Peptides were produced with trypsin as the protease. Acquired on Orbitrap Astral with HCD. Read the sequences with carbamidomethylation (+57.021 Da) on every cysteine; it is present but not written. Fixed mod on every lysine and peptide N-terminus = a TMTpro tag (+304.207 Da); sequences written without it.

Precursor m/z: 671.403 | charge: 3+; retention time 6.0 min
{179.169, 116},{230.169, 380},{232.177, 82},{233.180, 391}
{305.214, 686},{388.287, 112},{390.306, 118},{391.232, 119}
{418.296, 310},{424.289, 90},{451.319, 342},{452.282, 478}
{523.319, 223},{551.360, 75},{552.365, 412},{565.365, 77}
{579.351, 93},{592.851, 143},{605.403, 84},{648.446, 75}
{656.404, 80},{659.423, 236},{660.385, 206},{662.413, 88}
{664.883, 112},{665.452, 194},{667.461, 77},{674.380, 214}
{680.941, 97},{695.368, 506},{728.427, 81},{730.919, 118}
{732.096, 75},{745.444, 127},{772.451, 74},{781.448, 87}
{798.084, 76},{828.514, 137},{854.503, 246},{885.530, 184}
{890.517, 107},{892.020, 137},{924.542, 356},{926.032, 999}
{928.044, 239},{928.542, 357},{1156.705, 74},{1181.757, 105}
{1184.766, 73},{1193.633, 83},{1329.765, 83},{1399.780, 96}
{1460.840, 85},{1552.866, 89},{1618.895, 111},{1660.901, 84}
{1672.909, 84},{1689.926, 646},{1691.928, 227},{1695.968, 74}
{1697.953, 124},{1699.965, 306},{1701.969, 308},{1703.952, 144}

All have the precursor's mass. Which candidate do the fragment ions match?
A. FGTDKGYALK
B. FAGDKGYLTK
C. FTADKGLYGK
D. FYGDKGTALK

It's B: FAGDKGYLTK. A count of matched b and y ions gives 4 for A, 15 for B, 3 for C and 3 for D.

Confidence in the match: 99%
Fragment annotation:
305.21 tag ion
424.29 a1
451.32 y1
452.28 b1
523.32 b2
552.37 y2
592.85 b6++
659.42 y6++
665.45 y3
674.38 b7++
695.37 b4
730.92 b8++
745.44 y8++
772.45 b9-H2O++
781.45 b9++
828.51 y4
885.53 y5
1460.84 b8